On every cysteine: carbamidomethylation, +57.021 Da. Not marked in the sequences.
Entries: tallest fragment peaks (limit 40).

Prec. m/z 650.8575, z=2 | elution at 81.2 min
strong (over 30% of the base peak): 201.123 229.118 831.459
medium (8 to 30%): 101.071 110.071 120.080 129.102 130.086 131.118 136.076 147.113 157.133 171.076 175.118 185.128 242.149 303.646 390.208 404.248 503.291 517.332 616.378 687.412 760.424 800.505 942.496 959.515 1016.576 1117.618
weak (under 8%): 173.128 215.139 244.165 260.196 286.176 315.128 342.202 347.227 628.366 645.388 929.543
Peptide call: DLLQADQLGSLK - 0.99
Elemental formula: C56H97N15O20
Calculated monoisotopic mass: 1299.7034 Da
Mass error: -2.3 ppm
Bonds covered: 10 of 11
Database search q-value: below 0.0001
Stretches of unproven order: D1-L2
Peaks accounted for:
- immonium Q, 101.071
- y1-H2O, 129.102
- y1-NH3, 130.086
- y1, 147.113
- a2, 201.123
- b2, 229.118
- internal LQ, 242.149
- y2, 260.196
- internal QAD, 315.128
- b3, 342.202
- y3, 347.227
- y4, 404.248
- y5, 517.332
- y6-NH3, 628.366
- y6, 645.388
- y7, 760.424
- y8, 831.459
- y9-NH3, 942.496
- y9, 959.515

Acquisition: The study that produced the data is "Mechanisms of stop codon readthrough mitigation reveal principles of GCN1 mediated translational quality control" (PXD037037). Species listed for the study: Caenorhabditis elegans and Homo sapiens. Protease: trypsin. Acquired on Q Exactive HF with HCD.